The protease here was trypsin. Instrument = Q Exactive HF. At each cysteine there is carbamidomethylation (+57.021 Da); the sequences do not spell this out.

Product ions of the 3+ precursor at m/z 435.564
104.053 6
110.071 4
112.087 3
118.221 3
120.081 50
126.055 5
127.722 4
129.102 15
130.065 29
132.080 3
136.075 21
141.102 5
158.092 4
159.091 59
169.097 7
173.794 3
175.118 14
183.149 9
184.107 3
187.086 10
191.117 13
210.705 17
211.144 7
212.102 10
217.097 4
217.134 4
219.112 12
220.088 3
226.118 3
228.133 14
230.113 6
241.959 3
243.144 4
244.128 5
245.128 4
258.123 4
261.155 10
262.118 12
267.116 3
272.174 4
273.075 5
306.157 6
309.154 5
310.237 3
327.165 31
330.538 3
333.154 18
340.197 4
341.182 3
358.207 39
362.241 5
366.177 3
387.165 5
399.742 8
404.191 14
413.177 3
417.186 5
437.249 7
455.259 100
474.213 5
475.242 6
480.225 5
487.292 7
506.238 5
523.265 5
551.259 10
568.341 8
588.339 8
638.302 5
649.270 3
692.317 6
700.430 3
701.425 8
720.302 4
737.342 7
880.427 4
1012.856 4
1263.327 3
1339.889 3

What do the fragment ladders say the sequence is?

For precursor m/z 435.564 and charge 3+: neutral mass 1303.670 Da.

Beginning at water plus a proton (19.018), read the y ions from the C-terminus:
y2 261.155: +242.137 = a mass that would fit E + L/I, or K + N
y3 358.207: +97.052 = P
y4 455.259: +97.052 = P
y5 568.341: +113.082 = L/I
Beyond the last y ion, up to the whole peptide (MH+): 736.34 = residues not identified by this step

With a proton (1.007) as the starting point, the b ladder from the N-terminus reads:
b2 219.112: +218.105 = a mass that would fit A + F
b3 366.177: +147.065 = F
b4 480.225: +114.048 = N
b5 551.259: +71.034 = A
b6 737.342: +186.083 = W

That gives [gap 218.105]FNAWLPP[gap 242.137]; these steps do not settle the rest. Any L could be I.

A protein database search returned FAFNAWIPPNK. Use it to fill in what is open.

218.105: FA, 218.106 by calculation
242.137: NK, 242.138 by calculation
Calculated mass 1303.671 Da; observed 1303.670 Da.

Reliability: 0.99
Assigned peaks: y(4) at 455.259, imm(W) at 159.091, imm(F) at 120.081, y(3) at 358.207, internal-AFN at 333.154, y(1)-H2O at 129.102, internal-AFNA at 404.191, y(4) 2+ at 228.133, a(2) at 191.117, b(2) at 219.112, internal-FN at 262.118, y(2) at 261.155, internal-PN at 212.102, b(5) at 551.259, internal-IP-CO at 183.149, y(5) at 568.341, b(6) at 737.342, internal-IP at 211.144, y(4)-H2O at 437.249, internal-PPN at 309.154, y(2)-NH3 at 244.128, a(5) at 523.265, b(4) at 480.225, y(2)-H2O at 243.144, internal-AW at 258.123, y(3)-H2O at 340.197, y(3)-NH3 at 341.182, internal-PN-CO at 184.107, b(3) at 366.177